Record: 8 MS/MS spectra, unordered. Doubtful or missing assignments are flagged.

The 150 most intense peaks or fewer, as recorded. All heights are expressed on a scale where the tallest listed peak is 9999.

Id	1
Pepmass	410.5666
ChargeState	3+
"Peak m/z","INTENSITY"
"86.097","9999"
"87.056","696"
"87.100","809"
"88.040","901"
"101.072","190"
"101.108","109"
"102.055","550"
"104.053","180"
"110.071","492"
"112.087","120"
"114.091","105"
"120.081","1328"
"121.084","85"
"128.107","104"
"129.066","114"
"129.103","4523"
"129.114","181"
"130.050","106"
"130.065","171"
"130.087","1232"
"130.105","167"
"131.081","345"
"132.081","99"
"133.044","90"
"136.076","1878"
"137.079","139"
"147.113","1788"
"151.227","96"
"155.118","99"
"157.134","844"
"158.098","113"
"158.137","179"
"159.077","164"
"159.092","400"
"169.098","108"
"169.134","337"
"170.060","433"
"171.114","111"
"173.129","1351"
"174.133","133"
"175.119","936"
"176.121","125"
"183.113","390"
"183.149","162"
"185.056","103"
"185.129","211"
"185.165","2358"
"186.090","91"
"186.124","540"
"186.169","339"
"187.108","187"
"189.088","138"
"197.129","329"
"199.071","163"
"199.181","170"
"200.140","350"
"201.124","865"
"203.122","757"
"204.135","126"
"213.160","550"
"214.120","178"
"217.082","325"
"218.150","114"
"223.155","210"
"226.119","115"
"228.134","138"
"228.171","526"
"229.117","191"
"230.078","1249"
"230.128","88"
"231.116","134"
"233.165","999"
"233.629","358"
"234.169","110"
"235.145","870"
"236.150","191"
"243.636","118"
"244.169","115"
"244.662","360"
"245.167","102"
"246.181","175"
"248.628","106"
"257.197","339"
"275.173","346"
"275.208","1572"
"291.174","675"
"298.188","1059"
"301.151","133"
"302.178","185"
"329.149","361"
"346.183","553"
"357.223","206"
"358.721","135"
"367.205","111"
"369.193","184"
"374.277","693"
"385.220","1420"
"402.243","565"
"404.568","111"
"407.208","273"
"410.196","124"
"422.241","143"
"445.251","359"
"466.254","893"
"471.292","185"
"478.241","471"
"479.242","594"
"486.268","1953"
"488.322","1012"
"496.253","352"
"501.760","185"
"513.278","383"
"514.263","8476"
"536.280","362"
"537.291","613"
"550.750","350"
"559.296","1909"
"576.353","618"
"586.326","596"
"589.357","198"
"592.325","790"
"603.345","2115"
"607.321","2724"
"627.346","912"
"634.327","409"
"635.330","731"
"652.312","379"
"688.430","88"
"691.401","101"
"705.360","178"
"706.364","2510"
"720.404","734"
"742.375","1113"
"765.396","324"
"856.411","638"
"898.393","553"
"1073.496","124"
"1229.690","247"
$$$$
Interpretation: unknown

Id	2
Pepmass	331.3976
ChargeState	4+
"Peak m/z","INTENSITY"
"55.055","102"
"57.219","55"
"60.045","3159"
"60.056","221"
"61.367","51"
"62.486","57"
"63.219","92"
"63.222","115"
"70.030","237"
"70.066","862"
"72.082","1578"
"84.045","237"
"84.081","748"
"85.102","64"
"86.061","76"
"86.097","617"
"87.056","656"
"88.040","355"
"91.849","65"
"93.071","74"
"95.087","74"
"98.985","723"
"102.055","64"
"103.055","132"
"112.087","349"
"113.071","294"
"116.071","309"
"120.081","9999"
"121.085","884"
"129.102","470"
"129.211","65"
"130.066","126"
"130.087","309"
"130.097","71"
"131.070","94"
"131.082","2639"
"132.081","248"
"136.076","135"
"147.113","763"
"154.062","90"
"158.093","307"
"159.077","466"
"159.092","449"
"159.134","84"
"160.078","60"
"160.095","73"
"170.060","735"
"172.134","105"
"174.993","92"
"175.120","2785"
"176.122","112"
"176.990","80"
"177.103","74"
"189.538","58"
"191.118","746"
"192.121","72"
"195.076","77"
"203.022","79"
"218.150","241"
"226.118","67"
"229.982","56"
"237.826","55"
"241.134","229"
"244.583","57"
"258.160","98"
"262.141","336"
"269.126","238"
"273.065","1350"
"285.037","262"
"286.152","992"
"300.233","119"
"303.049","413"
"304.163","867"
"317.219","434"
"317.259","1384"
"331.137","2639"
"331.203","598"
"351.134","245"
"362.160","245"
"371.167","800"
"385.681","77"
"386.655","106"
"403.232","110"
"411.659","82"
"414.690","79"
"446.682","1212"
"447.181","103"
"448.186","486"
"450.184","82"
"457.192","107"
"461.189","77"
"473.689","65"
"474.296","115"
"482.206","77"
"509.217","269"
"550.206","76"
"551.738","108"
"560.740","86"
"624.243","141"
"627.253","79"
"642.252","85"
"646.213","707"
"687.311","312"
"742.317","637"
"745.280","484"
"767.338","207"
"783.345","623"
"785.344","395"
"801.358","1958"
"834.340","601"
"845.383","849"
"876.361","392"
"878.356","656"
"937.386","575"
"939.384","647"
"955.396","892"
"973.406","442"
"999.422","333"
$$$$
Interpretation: no peptide assigned

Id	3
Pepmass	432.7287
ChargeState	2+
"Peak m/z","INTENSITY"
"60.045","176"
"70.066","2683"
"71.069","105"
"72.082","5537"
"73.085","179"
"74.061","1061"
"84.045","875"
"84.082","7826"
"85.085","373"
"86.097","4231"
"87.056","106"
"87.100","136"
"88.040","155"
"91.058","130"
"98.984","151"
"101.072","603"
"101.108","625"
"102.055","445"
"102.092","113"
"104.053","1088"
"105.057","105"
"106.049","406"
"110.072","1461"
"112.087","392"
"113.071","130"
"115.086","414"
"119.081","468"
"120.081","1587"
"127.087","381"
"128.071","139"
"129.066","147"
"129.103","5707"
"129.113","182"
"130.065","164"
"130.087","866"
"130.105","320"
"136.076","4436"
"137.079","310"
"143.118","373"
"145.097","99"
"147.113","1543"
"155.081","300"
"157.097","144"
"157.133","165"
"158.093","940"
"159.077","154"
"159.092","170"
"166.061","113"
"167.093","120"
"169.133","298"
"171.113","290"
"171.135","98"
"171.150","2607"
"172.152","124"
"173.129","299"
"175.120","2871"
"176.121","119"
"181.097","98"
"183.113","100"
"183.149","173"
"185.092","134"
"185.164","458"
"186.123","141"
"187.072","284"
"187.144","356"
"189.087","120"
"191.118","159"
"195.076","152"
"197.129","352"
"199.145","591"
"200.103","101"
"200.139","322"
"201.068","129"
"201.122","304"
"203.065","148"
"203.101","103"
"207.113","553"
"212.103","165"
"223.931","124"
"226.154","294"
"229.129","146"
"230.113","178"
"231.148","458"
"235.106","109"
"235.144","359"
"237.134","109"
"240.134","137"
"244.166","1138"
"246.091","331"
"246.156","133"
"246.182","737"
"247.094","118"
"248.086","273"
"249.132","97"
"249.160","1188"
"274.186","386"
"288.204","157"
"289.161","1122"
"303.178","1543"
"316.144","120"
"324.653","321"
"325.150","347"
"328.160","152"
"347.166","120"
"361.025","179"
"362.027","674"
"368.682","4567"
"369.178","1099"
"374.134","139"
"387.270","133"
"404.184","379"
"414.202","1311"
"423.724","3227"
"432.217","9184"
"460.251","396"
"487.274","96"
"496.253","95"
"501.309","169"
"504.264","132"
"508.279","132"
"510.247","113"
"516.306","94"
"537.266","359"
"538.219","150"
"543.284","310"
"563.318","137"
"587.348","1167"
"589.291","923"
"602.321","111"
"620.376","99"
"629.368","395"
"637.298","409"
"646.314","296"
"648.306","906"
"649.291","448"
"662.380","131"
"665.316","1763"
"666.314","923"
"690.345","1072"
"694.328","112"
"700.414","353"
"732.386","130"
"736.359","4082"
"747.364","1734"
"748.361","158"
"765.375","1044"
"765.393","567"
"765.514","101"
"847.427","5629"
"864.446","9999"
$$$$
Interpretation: KAIM(+15.99)EEK
Conf.: 0.35
Matched peaks: y1 147.113, y5 665.316, y6 736.359, y6(2+) 368.682, b2 200.139, b4 460.251, b5 589.291, y1-18 129.103, y1-17 130.087, y5-17(2+) 324.653, b2-17 183.113, a1 101.108, parent-18(2+) 423.724, parent 864.446, imm. E-18 84.045, imm. K-17 84.082, imm. L/I 86.097, imm. E 102.055, imm. M 104.053, imm. K-17 M+1 85.085, imm. L/I M+1 87.100, imm. M M+1 105.057, y5 M+1 666.314

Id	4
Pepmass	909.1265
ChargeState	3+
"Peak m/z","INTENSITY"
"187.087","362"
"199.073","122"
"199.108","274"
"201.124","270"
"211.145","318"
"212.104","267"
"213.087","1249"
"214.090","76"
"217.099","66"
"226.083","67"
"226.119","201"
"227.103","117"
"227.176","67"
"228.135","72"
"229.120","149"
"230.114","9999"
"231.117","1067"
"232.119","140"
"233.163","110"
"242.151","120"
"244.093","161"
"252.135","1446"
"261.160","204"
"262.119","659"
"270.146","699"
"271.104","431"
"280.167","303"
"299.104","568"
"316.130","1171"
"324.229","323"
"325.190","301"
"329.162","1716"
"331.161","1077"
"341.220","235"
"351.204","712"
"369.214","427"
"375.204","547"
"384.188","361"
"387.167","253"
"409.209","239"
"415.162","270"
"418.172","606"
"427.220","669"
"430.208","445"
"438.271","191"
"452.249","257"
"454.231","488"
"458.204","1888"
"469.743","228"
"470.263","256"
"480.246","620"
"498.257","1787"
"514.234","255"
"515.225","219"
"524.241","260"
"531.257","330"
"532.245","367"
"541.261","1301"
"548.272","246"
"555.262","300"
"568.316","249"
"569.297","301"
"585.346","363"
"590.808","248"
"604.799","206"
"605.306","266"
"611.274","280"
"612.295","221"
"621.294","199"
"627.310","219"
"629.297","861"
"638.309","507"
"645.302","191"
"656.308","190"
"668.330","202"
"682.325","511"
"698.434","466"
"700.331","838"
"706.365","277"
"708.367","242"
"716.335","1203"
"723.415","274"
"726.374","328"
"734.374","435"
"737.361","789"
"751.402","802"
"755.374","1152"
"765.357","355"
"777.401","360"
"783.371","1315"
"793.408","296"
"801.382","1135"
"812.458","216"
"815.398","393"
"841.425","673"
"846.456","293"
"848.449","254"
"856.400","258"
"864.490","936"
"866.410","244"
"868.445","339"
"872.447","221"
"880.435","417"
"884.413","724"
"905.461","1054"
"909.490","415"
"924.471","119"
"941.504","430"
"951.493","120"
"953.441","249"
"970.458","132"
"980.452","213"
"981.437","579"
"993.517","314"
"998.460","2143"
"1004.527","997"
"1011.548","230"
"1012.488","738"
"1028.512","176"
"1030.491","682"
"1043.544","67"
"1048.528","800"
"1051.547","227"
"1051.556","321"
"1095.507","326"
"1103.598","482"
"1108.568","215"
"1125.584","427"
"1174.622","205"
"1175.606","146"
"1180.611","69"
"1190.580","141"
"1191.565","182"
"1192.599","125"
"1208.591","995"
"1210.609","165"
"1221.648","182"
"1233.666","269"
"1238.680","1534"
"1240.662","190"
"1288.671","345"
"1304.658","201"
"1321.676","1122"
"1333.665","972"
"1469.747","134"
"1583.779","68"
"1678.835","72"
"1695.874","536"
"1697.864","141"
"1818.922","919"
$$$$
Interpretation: unassigned

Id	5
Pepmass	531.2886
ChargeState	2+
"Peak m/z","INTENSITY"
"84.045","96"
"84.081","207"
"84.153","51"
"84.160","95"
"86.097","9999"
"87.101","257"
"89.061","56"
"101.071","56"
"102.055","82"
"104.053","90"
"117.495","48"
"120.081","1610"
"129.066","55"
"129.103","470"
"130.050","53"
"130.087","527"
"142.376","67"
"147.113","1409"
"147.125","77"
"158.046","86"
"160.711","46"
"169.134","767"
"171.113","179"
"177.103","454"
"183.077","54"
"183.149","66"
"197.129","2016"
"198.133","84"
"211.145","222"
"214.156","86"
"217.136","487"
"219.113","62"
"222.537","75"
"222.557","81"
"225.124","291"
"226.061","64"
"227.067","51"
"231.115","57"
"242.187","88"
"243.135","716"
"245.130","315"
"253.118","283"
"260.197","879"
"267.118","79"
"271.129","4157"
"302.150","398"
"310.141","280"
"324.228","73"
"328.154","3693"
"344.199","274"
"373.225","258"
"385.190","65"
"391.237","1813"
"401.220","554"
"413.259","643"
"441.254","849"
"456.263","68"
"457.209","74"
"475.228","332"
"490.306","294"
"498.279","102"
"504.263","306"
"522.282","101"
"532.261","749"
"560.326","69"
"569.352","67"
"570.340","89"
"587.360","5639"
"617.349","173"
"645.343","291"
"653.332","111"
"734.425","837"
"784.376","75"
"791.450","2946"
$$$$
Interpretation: not identified

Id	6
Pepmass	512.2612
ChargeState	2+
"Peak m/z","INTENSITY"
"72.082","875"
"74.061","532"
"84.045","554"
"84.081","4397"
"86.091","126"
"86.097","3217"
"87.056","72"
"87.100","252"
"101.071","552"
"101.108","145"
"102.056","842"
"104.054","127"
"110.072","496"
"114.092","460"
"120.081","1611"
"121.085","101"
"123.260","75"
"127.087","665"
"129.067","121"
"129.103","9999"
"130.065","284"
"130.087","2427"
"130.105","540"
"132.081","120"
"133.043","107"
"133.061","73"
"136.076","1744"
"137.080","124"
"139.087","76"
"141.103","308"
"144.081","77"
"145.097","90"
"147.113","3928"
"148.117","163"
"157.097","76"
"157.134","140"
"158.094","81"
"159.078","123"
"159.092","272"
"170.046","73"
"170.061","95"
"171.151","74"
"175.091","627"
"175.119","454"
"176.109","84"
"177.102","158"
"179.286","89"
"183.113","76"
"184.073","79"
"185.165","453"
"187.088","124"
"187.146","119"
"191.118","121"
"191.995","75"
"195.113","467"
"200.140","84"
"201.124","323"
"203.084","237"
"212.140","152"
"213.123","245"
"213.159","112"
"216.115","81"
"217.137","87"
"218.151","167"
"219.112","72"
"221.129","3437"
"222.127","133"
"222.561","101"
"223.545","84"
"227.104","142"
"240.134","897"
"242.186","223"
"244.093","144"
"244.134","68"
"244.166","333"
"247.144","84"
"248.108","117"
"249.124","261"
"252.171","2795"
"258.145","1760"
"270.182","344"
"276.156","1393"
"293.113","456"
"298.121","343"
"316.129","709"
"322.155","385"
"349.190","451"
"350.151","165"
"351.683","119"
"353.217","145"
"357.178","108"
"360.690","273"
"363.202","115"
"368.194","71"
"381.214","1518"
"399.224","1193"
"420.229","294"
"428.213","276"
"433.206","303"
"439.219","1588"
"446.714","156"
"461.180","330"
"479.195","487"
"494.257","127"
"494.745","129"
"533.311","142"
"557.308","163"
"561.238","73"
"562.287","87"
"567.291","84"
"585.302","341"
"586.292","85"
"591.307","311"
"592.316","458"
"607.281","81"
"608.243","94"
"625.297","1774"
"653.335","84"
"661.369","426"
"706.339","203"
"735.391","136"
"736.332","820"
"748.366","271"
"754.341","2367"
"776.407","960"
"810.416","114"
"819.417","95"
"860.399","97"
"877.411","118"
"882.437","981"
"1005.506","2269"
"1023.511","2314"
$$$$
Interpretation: none found

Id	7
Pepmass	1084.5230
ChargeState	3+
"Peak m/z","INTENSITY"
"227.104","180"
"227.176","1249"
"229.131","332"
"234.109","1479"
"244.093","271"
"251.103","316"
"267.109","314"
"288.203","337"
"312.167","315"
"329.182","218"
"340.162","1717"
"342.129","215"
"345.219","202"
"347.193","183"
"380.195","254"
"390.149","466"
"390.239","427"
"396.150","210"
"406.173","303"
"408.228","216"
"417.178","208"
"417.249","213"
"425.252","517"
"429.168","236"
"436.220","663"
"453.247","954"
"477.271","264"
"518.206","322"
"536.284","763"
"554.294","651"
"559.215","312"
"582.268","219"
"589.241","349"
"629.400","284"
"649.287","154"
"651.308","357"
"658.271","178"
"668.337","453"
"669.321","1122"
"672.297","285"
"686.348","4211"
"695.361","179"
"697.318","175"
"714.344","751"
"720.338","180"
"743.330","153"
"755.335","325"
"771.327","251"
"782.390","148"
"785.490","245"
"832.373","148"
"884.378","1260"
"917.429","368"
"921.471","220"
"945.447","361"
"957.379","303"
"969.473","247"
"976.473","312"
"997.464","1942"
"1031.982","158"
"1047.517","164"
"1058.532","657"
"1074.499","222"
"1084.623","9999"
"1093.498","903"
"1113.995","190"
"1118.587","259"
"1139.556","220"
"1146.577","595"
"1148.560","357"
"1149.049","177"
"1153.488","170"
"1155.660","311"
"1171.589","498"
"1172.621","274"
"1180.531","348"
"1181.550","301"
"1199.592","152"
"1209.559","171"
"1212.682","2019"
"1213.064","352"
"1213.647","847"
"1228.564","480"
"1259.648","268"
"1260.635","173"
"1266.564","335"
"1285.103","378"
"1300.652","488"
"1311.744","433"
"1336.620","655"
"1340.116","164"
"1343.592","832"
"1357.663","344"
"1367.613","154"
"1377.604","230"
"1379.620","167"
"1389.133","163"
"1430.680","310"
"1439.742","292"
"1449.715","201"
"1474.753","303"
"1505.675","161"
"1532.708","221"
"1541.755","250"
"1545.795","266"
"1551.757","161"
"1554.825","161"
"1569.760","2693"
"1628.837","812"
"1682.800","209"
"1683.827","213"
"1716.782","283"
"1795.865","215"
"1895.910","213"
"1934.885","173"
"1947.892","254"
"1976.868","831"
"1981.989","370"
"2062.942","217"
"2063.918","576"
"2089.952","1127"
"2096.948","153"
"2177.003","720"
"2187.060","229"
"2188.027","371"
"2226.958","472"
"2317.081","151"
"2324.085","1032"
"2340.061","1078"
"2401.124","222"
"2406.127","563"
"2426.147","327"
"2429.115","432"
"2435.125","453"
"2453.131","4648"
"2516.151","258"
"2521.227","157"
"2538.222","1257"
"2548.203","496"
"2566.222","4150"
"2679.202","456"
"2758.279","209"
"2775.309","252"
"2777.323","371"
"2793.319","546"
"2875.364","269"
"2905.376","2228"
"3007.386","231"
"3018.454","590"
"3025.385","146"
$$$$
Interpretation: no reliable match

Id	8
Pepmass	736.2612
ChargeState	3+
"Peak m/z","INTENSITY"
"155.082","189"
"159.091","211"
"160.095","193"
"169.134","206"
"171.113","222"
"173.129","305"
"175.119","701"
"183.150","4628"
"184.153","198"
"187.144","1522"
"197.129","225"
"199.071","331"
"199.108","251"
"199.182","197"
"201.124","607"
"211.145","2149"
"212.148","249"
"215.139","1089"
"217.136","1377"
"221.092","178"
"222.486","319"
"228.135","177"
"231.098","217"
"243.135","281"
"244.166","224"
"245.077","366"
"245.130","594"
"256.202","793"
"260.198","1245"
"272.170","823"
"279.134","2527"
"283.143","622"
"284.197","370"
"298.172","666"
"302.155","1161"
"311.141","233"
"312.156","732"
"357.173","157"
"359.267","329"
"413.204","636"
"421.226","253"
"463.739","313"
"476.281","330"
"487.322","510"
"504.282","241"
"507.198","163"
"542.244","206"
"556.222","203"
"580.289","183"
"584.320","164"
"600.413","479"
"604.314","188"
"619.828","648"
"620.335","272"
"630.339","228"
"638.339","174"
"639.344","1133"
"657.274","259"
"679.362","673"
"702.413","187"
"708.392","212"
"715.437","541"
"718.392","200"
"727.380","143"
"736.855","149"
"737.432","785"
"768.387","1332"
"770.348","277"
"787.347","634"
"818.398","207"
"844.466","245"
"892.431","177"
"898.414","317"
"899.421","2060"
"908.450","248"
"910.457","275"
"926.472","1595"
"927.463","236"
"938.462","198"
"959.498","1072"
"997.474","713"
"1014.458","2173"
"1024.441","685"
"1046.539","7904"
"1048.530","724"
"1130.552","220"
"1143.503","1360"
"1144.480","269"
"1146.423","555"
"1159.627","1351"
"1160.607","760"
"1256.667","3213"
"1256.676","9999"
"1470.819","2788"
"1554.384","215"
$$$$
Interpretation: unassigned

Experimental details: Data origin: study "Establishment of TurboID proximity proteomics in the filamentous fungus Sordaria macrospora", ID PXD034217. The analysed material came from Sordaria macrospora. Cleaved with trypsin. The mass spectrometer was Q Exactive HF. Fragment peaks have been charge-reduced to 1+ wherever their charge could be determined.